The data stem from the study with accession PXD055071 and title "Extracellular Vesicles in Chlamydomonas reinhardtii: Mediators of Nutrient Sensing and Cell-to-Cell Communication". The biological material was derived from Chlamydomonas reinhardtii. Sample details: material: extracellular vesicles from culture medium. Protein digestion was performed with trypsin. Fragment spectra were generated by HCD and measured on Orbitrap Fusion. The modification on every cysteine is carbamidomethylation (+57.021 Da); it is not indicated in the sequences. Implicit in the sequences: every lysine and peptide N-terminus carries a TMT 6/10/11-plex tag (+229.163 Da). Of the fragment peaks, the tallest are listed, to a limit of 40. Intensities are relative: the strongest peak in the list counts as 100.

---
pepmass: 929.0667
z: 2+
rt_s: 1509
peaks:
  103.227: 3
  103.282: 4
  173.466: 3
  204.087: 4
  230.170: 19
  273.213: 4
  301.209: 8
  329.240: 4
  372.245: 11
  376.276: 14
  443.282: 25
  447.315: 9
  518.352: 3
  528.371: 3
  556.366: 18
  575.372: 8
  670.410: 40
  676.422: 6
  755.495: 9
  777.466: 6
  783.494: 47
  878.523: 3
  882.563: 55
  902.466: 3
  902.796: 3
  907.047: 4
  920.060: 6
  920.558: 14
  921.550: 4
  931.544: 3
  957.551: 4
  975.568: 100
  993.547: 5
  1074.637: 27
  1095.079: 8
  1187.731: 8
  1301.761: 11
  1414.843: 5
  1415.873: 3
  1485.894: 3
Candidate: AAALNIVPTTTGAAK [99%]
Modified residues: only the fixed ones; Theoretical neutral mass: 1856.1137 Da; Explained intensity: 90%; Bonds covered: 14 of 14; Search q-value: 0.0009; Observed mass: 1856.119 Da
Labelled peaks: {"y1": 376.276, "y2": 447.315, "y3": 518.352, "y4": 575.372, "y5": 676.422, "y6": 777.466, "y7": 878.523, "y8": 975.568, "y9": 1074.637, "y10": 1187.731, "y11": 1301.761, "y12": 1414.843, "y13": 1485.894, "b1": 301.209, "b2": 372.245, "b3": 443.282, "b4": 556.366, "b5": 670.410, "b6": 783.494, "b7": 882.563, "y8-H2O": 957.551, "a1": 273.213, "a4": 528.371, "a6": 755.495, "p-H2O²⁺": 920.060, "p-NH3²⁺": 920.558, "whole tag": 230.170}